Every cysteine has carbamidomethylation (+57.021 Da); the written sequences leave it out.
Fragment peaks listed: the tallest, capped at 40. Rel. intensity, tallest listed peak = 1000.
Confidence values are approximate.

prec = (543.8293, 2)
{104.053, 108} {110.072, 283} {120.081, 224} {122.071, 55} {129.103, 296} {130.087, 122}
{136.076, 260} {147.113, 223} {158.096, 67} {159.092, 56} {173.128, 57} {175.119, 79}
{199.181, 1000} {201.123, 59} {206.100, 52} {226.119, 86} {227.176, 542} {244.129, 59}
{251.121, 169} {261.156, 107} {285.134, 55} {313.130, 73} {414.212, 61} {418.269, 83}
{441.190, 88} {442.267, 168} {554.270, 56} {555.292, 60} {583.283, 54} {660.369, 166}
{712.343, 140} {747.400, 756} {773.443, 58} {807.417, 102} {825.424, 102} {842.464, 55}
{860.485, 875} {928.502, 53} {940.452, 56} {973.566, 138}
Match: LLISNQGTIK (0.70) or LLLSNQGTIK (0.30)
Measured neutral mass: 1085.644 Da
Matched peaks (best match): 199.181: a2+ | 860.485: y8+ | 747.400: y7+ | 227.176: b2+ | 129.103: y1-H2O+ | 147.113: y1+ | 660.369: y6+ | 973.566: y9+ | 130.087: y1-NH3+ | 418.269: y4+ | 201.123: internal-IS | 173.128: internal-IS-CO

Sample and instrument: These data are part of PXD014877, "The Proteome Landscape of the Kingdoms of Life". Proteins were cut into peptides with trypsin. The measurements used Q Exactive as the mass spectrometer and HCD for fragmentation.